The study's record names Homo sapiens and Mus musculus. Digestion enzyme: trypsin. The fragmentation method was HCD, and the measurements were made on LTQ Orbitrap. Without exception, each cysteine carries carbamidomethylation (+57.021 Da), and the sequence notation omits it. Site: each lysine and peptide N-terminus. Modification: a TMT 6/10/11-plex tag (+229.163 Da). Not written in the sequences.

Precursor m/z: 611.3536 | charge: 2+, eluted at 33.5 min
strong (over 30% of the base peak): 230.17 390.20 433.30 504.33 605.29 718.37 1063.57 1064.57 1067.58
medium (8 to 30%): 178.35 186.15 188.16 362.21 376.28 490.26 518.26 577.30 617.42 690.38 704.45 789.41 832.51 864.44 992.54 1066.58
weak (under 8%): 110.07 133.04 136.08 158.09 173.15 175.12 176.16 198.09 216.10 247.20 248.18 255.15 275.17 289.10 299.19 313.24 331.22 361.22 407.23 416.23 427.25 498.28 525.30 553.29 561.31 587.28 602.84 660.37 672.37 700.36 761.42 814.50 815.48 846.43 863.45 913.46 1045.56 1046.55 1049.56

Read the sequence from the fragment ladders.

The precursor ion at m/z 611.3536 carries charge 2+, so its neutral mass is 1220.693 Da.

y ions in order from the C-terminus, measured from water plus a proton (19.018):
y1 376.28: +357.26 = K(+229.16)
y2 433.30: +57.02 = G
y3 504.33: +71.03 = A
y4 617.42: +113.09 = L/I
y5 704.45: +87.03 = S
y6 832.51: +128.06 = Q
From the final y ion to the full peptide (MH+): 389.19 = C(+57.02) with the terminal +229.16

Reading the b ions from the N-terminus, with a proton (1.007) as the start:
b1 390.20: +389.19 = C(+57.02) with the terminal +229.16
b2 518.26: +128.06 = Q
b3 605.29: +87.03 = S
b4 718.37: +113.08 = L/I
b5 789.41: +71.04 = A
b6 846.43: +57.02 = G
End of the b ladder to MH+ - H2O: 357.26 = K(+229.16)

Matched peptide: CQSLAGK. Calculated mass: 1220.695 Da. The mass differences alone cannot distinguish L from I.

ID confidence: secure
What each peak is: 376.28 -> y1; 433.30 -> y2; 504.33 -> y3; 617.42 -> y4; 704.45 -> y5; 832.51 -> y6; 390.20 -> b1; 518.26 -> b2; 605.29 -> b3; 718.37 -> b4; 789.41 -> b5; 846.43 -> b6; 814.50 -> y6-H2O; 815.48 -> y6-NH3; 587.28 -> b3-H2O; 700.36 -> b4-H2O; 362.21 -> a1; 490.26 -> a2; 577.30 -> a3; 690.38 -> a4; 761.42 -> a5; 602.84 -> precursor-NH3++; 198.09 -> int QS-H2O; 216.10 -> int QS; 133.04 -> immonium C(cam); 230.17 -> intact tag